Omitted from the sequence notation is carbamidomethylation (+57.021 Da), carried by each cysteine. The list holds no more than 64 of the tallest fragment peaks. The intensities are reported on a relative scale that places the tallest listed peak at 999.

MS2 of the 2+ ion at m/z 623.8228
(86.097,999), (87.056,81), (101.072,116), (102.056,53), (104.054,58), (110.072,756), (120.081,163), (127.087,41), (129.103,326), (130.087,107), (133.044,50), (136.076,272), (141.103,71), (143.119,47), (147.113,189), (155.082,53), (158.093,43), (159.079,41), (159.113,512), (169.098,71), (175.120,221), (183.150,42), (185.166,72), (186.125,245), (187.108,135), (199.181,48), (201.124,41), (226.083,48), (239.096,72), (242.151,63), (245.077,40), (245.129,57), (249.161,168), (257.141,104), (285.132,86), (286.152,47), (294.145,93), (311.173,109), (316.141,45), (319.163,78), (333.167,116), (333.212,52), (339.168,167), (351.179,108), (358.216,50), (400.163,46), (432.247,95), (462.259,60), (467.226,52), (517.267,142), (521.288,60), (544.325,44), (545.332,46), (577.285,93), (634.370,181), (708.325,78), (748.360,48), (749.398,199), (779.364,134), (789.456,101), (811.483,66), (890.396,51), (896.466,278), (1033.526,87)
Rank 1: NVHFDIFAQR
Probability correct: 0.99
Matched intensity: 47%
Backbone bonds with an ion: 6 of 9
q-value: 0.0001
Protein: Exported protein (KsCSTR_01660, Q1PUX8)
Protein positions: 72-81
Organism: Kuenenia stuttgartiensis
Precursor neutral mass: 1245.631 Da
Peak labels:
(86.097,999) "imm L/I", (87.056,81) "a(1)", (101.072,116) "imm Q", (102.056,53) "?", (104.054,58) "?", (110.072,756) "imm H", (120.081,163) "imm F", (127.087,41) "?", (129.103,326) "?", (130.087,107) "?", (133.044,50) "?", (136.076,272) "?", (141.103,71) "?", (143.119,47) "?", (147.113,189) "?", (155.082,53) "?", (158.093,43) "y(1)-NH3", (159.079,41) "?", (159.113,512) "?", (169.098,71) "?", (175.120,221) "y(1)", (183.150,42) "?", (185.166,72) "?", (186.125,245) "a(2)", (187.108,135) "?", (199.181,48) "?", (201.124,41) "?", (226.083,48) "?", (239.096,72) "?", (242.151,63) "?", (245.077,40) "?", (245.129,57) "?", (249.161,168) "?", (257.141,104) "?", (285.132,86) "?", (286.152,47) "y(2)-NH3", (294.145,93) "?", (311.173,109) "?", (316.141,45) "?", (319.163,78) "?", (333.167,116) "b(3)-H2O", (333.212,52) "?", (339.168,167) "?", (351.179,108) "b(3)", (358.216,50) "?", (400.163,46) "internal HFD", (432.247,95) "?", (462.259,60) "?", (467.226,52) "?", (517.267,142) "y(8)²⁺", (521.288,60) "y(4)", (544.325,44) "?", (545.332,46) "?", (577.285,93) "?", (634.370,181) "y(5)", (708.325,78) "?", (748.360,48) "?", (749.398,199) "y(6)", (779.364,134) "?", (789.456,101) "?", (811.483,66) "?", (890.396,51) "?", (896.466,278) "y(7)", (1033.526,87) "y(8)"

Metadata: Species in the dataset: Candidatus Kuenenia stuttgartensis and Candidatus Brocadia sapporoensis. Sample conditions: material: enrichment culture biomass. Proteins were proteolysed with trypsin. The fragmentation method was HCD, and the measurements were made on Q Exactive.